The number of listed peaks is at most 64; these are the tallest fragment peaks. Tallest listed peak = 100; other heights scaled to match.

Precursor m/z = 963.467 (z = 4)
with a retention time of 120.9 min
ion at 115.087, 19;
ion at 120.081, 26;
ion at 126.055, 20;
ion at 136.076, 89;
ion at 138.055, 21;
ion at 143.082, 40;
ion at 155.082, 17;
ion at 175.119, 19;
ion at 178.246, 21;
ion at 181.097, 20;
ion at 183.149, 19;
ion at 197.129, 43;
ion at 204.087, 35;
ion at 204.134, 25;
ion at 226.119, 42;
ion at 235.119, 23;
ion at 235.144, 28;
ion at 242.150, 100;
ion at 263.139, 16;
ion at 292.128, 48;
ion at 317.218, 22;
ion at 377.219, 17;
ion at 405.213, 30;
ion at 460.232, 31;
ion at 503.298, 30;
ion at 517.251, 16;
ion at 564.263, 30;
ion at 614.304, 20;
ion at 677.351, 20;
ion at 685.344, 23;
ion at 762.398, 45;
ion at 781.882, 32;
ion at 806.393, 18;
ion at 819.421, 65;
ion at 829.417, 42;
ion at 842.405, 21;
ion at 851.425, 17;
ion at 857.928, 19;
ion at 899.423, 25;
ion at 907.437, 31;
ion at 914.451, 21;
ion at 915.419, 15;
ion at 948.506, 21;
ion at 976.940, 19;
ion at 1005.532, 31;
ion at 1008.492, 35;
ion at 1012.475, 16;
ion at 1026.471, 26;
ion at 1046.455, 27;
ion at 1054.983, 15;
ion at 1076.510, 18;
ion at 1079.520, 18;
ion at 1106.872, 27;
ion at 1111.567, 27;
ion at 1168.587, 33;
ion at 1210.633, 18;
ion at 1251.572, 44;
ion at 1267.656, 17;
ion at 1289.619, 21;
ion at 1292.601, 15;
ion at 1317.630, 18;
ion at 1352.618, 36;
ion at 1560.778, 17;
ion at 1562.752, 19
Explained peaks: nothing assigned
Rank 1: no peptide assigned
Precursor neutral mass: 3849.839 Da

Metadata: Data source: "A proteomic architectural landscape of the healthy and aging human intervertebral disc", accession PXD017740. The analysed material came from Homo sapiens. Sample conditions: material: intervertebral disc; extract: 4M guanidine hydrochloride extract, tryptic peptides; fraction: high pH reversed-phase fraction 2. Proteolysis: trypsin. The fragmentation method was HCD, and the measurements were made on Orbitrap Fusion Lumos.